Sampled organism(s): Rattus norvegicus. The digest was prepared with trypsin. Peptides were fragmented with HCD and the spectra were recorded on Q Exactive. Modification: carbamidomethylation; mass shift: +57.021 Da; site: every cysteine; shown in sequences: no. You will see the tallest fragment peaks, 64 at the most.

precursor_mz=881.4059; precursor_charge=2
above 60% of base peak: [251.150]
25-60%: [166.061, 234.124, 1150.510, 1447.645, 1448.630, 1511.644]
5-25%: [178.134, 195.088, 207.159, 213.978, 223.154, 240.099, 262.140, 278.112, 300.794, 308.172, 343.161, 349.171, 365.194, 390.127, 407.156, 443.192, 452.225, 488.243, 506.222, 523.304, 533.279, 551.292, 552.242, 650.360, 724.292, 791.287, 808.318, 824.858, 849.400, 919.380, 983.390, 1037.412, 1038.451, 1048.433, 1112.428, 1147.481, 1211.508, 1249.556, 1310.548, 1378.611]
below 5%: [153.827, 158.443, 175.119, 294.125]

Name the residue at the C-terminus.
Arginine (R).

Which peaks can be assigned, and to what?
175.119: y1
552.242: y4
724.292: y6
983.390: y8
1112.428: y9
1211.508: y10
1511.644: y14
824.858: y15(2+)
251.150: b2
308.172: b3
365.194: b4
452.225: b5
551.292: b6
650.360: b7
488.243: y4-CH4SO
1048.433: y9-CH4SO
1447.645: y14-CH4SO
533.279: b6-H2O
223.154: a2
849.400: prec-CH4SO(2+)
195.088: internal HG

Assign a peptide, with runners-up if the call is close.
* IHGGSVVEMQGDEM(+15.99)TR (good, 90%)

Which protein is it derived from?
Isocitrate dehydrogenase [NADP] cytoplasmic (Idh1, P41562), residues 5 to 20.

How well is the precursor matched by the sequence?
Compared with the calculated m/z (881.3984), the error amounts to +8.6 ppm.

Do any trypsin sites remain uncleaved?
Zero missed sites.

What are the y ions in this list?
y1, y4, y6, y8, y9, y10, y14 and y15.